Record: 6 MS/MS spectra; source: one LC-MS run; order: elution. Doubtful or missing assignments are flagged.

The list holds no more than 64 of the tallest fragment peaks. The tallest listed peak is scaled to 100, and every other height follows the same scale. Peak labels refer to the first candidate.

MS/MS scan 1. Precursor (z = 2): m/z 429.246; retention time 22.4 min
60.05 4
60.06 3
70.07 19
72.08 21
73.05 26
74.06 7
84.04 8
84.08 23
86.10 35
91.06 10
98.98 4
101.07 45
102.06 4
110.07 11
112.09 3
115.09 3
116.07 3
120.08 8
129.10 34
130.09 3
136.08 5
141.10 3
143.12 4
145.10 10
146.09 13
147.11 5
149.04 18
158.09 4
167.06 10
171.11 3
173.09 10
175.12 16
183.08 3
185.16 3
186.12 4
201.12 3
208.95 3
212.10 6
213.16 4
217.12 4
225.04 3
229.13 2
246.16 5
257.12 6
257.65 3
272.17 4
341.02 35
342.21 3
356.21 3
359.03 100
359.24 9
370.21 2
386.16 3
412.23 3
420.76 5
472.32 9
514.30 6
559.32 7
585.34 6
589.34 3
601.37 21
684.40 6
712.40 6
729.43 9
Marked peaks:
y1 +R 175.12
y2 +A 246.16
y3 +L 359.24
y4 +I 472.32
y5 +E 601.37
y6 +Q 729.43
b2 +(+57.02)-AQ 257.12
b3 +E 386.16
y1-17 158.09
y3-17 342.21
y6-17 712.40
y6-18^2 356.21
a1 101.07
a2 229.13
immonium E-18 84.04
immonium L/I 86.10
immonium E 102.06
immonium R-17 112.09
Putative IDs:
1. (+57.02)-AQEILAR: 90%
Observed mass: 856.477 Da; Order not fixed by the main ion series: none

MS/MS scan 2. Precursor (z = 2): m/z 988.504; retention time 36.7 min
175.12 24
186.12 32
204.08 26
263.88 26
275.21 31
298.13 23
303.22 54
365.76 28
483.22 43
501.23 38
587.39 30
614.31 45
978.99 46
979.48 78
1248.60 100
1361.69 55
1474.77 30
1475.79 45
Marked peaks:
y2 +KK 275.21
y6 587.39
y12 1248.60
y13 +L 1361.69
y14 +L 1474.77
b5 501.23
b6 +L 614.31
b5-18 483.22
precursor-18^2 978.99
precursor-17^2 979.48
internal GK 186.12
y14 isotope 1475.79
Putative IDs:
1. EGGKELLSNDESEAAGLKK picked at isotope +1: 90%
Observed mass: 1974.993 Da (M+1 peak); Order not fixed by the main ion series: E1-E5, S8-E13, A14-L17

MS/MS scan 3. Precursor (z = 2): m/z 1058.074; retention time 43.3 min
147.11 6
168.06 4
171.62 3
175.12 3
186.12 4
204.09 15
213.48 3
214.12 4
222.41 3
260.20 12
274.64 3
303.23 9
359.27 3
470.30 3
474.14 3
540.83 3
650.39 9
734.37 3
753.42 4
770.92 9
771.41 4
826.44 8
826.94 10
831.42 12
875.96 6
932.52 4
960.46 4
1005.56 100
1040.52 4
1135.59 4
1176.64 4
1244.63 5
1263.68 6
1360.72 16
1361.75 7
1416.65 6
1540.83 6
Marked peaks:
y1 +K 147.11
y2 +L 260.20
y3 +V 359.27
y12 1176.64
y13 +S 1263.68
y14 +P 1360.72
b1 +(+57.02)-K 186.12
b14^2 771.41
y5-17 470.30
Putative IDs:
1. (+57.02)-KVLEPMPSTAEISTSGAVLK: 20%
2. KVLEPM(+57.02)PSTAEISTSGAVLK: 10%
Observed mass: 2114.133 Da

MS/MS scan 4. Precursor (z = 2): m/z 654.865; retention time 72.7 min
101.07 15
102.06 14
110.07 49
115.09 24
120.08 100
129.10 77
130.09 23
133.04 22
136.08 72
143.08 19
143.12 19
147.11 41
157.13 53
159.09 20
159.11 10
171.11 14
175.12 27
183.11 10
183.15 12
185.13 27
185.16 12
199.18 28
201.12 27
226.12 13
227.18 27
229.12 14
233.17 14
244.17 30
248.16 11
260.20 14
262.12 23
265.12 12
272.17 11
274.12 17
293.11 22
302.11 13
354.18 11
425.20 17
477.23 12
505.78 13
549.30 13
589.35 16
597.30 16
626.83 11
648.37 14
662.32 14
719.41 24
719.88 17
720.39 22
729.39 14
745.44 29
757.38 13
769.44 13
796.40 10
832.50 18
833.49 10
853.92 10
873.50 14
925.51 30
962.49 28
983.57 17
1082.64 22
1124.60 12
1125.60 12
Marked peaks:
y1 +K 147.11
y2 +P 244.17
y5 +ASF 549.30
y6 +V 648.37
y7 +A 719.41
y8 +L 832.50
y10 +YE 1124.60
b2 +AI 185.13
b4 +YE 477.23
y1-18 129.10
y1-17 130.09
a2 157.13
immonium E 102.06
immonium F 120.08
immonium Y 136.08
y10 isotope 1125.60
Putative IDs:
1. AIYELAVASFPK: 99%
Observed mass: 1307.715 Da; Order not fixed by the main ion series: A1-I2, Y3-E4, A8-F10

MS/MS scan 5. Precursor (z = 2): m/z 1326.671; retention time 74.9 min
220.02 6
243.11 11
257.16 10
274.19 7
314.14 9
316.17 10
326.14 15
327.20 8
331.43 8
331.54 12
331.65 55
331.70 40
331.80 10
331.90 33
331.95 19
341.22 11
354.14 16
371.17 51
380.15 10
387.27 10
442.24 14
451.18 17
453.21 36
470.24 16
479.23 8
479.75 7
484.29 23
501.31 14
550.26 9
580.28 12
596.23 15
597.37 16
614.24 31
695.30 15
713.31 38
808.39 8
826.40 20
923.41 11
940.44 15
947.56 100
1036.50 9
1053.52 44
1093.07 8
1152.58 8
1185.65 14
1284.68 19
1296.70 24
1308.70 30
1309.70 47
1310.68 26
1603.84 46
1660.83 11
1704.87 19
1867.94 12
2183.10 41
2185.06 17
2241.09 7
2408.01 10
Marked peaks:
y12 1185.65
y16 1603.84
y17 +T 1704.87
y18 +Y 1867.94
y21 +PAF 2183.10
b3 +(+57.02)-AGG 243.11
b4 +A 314.14
b5 +G 371.17
b6 +V 470.24
a6 442.24
Putative IDs:
1. (+57.02)-AGGAGVPAFYTPTGYGTLVQEGGSPIK: 30%
Observed mass: 2651.327 Da

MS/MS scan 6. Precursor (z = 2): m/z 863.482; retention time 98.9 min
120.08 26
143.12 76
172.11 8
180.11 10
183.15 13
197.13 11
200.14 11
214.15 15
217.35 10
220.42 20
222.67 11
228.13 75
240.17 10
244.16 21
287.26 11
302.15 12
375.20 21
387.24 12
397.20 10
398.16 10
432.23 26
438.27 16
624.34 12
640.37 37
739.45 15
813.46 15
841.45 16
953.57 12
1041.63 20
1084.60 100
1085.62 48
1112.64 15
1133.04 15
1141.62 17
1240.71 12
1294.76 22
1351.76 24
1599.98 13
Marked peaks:
y2 +PK 244.16
y6 640.37
y10 1084.60
y12 +PI 1294.76
y13 +G 1351.76
b2 +(+57.02)-IG 228.13
b3 +F 375.20
b4 +G 432.23
b6-18 624.34
a1 143.12
a2 200.14
internal FGP 302.15
immonium F 120.08
Putative IDs:
1. (+57.02)-IGFGPIPFSLPEGLPK: 35%
Observed mass: 1724.949 Da

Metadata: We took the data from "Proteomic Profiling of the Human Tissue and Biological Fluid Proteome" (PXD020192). The sample material stems from Homo sapiens. The sample: material: frontal cortex; clinical group: normal. The digest was prepared with trypsin. Mass spectrometer: Q Exactive HF. Fragmentation method: HCD.